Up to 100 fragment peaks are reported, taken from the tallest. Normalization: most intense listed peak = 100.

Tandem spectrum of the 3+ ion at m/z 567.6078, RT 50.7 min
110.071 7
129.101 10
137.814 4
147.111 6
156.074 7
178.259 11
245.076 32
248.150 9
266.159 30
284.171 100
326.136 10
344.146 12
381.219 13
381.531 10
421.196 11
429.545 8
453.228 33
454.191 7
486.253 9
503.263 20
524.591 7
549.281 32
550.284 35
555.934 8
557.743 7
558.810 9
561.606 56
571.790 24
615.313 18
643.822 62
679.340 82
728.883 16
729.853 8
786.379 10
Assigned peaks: 679.34 -> y13²⁺; 643.82 -> y12²⁺; 561.61 -> precursor-H2O³⁺; 453.23 -> y13³⁺; 245.08 -> b2; 571.79 -> y10²⁺; 503.26 -> y9²⁺; 615.31 -> y11²⁺; 728.88 -> y14²⁺; 344.15 -> b3; 786.38 -> y15²⁺; 326.14 -> b3-H2O; 486.25 -> y14³⁺; 524.59 -> y15³⁺; 110.07 -> immonium H; 454.19 -> b5-H2O
ID: EDVAGSHGSFTNARPR
Reliability: very likely
Modifications: none | Chemical formula: C70H109N25O25 | Error: -0.6 ppm | Precursor neutral mass: 1699.802 Da | Termini: one end was not made by the enzyme

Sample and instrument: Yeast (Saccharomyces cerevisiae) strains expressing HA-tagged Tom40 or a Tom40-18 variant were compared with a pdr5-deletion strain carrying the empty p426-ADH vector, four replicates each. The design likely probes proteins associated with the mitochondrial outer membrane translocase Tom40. The sample: organism: Saccharomyces cerevisiae. Peptides were generated by digestion with trypsin. Note that fragmentation was by HCD.